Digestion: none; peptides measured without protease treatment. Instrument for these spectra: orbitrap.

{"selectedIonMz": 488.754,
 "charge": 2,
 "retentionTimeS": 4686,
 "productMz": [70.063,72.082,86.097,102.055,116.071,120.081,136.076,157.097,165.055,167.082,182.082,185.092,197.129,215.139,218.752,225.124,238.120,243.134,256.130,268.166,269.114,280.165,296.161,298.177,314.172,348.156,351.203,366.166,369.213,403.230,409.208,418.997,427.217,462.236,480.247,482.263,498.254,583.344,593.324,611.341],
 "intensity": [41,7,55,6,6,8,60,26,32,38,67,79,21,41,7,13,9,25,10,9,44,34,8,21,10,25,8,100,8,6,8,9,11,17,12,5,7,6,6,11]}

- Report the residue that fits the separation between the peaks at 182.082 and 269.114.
  The gap amounts to 87.032; the matching residue is serine (S) at residue mass 87.032.

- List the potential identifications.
  ELAPSLPSY, 99%

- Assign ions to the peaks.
  m/z 366.17: y3
m/z 185.09: int(PS)
m/z 182.08: y1
m/z 136.08: immonium Y
m/z 86.10: immonium L/I
m/z 269.11: y2
m/z 215.14: a2
m/z 167.08: int(PS-18)
m/z 280.17: int(PSL-18)
m/z 157.10: int(PS-28)
m/z 348.16: y3-18
m/z 243.13: b2
m/z 298.18: int(PSL)
m/z 225.12: b2-18
m/z 611.34: b6
m/z 314.17: b3
m/z 256.13: int(APS)
m/z 238.12: int(APS-18)
m/z 296.16: b3-18
m/z 369.21: int(LAPS)
m/z 498.25: b5
m/z 583.34: a6
m/z 102.06: a1
m/z 482.26: int(PSLPS)

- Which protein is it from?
  COMM domain-containing protein 2 (COMMD2, Q86X83), residues 116 to 124.

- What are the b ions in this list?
  b2, b3, b5 and b6.